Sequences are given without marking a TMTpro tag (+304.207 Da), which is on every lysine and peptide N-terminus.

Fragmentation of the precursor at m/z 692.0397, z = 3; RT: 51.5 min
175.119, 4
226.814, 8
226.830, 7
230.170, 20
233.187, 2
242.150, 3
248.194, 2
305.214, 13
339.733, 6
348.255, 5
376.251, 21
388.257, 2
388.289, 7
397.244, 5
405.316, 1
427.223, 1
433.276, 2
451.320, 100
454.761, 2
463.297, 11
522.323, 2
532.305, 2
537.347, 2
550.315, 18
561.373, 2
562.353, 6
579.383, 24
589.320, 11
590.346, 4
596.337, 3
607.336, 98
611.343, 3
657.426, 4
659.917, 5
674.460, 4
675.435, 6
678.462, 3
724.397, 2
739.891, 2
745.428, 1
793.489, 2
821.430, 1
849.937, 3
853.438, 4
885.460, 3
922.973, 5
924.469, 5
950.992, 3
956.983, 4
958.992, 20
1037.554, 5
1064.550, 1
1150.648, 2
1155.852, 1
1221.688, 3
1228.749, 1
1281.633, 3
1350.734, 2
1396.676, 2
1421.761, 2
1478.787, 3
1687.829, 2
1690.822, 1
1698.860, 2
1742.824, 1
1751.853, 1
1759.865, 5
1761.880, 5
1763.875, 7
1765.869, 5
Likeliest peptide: AGYGAEAIEDDAKR
How sure: 99%
Mods: only the fixed ones; Elemental formula: C77[13C]14H146N20[15N]4O30; Monoisotopic mass: 2073.0988 Da; Mass error: -0.7 ppm; Explained intensity: 21%; Bonds covered: 12 of 13; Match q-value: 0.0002; Residues the ladder does not order: A12-K13
Ions assigned: 376.251 [b1], 305.214 [whole tag], 339.733 [y3(2+)], 397.244 [y4(2+)], 348.255 [a1], 924.469 [b7], 1037.554 [b8], 175.119 [y1], 853.438 [b6], 678.462 [y3], 1221.688 [y8], 849.937 [y13(2+)], 611.343 [y8(2+)], 596.337 [b3], 1281.633 [b10], 1478.787 [y11], 1350.734 [y9], 793.489 [y4], 454.761 [y5(2+)], 724.397 [b5], 433.276 [b2], 1698.860 [y13], 1396.676 [b11], 1421.761 [y10], 1150.648 [y7], 739.891 [y11(2+)], 821.430 [y12(2+)]

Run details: The peptides result from digestion with trypsin. Which instrument? Orbitrap Fusion Lumos.